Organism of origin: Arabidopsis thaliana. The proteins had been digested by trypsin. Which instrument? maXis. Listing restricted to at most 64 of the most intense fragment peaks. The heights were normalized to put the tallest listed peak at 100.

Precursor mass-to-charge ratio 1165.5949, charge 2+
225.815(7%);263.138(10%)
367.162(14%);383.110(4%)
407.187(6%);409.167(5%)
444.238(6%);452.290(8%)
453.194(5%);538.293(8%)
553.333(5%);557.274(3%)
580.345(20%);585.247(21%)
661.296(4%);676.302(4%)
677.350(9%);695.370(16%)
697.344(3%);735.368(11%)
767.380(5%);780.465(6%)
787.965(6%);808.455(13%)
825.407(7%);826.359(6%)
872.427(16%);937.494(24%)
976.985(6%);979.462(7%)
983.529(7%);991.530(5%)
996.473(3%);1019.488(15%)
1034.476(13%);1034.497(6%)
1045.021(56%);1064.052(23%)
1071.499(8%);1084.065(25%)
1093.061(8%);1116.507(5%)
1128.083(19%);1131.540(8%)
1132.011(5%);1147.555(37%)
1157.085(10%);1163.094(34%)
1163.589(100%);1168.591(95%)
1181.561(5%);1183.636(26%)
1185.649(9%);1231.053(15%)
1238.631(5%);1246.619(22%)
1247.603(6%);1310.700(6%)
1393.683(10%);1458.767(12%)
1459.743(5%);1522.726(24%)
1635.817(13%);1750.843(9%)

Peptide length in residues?
22 residues.

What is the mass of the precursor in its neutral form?
The calculation (m/z − 1.00728) × 2 returns 2329.175 Da.

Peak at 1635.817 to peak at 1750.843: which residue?
They sit 115.026 apart, and that matches aspartate (D) (residue mass 115.027).

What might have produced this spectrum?
AGLPLQDLEFVQFHPTGIYGAG
Posterior probability: 99%

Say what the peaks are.
y4+ 367.162 | b5+ 452.290 | b6+ 580.345 | b7-H2O+ 677.350 | b7+ 695.370 | y13++ 697.344 | y8+ 735.368 | a8+ 780.465 | b8+ 808.455 | y9+ 872.427 | b9+ 937.494 | y10+ 1019.488 | y19++ 1045.021 | b19++ 1064.052 | b20-NH3++ 1084.065 | y20-NH3++ 1093.061 | b21++ 1128.083 | y11+ 1147.555 | parent-NH3++ 1157.085 | b11+ 1183.636 | y12+ 1246.619 | y13+ 1393.683 | b13+ 1458.767 | y14+ 1522.726 | y15+ 1635.817 | y16+ 1750.843